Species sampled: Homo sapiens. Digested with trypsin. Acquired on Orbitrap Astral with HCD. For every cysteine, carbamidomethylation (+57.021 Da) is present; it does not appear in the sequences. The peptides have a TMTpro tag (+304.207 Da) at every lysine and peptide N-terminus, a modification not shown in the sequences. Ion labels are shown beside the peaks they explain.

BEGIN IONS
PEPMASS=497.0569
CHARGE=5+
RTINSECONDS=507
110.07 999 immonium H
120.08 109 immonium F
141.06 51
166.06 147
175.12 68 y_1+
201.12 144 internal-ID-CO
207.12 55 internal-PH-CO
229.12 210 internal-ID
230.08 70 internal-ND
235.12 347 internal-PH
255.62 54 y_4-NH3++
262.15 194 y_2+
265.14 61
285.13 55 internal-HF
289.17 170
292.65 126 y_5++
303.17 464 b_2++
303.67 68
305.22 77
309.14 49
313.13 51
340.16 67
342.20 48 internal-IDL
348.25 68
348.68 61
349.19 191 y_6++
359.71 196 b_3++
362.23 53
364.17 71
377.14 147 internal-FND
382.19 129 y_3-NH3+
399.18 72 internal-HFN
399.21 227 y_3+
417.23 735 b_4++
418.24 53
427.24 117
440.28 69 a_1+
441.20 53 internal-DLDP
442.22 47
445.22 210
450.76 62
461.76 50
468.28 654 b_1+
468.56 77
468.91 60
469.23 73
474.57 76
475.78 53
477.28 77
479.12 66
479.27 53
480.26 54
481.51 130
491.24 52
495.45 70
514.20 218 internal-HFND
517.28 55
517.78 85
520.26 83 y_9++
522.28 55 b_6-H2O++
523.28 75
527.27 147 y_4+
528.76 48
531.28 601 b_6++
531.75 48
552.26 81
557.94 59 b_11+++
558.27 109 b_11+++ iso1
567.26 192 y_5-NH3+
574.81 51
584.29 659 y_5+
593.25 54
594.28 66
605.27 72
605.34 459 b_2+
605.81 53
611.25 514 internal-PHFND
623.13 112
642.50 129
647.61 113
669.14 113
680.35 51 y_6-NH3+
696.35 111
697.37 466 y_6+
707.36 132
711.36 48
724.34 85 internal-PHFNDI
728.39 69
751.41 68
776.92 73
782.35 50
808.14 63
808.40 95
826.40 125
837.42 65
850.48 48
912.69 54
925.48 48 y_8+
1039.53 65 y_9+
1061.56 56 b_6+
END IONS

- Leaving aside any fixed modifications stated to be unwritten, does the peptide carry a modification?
  No modifications to list.

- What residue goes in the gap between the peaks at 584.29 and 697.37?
  The peaks are 113.08 apart, matching leucine or isoleucine (L/I) with residue mass 113.08.

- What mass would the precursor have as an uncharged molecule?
  Applying (m/z − 1.00728) × 5 yields 2480.248 Da.

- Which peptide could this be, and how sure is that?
  YHIDLDPHFNDILGQHSR (prob. 99%)

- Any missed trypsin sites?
  None were missed.

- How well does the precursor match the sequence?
  The m/z calculates to 497.0577, so the error is -1.6 ppm.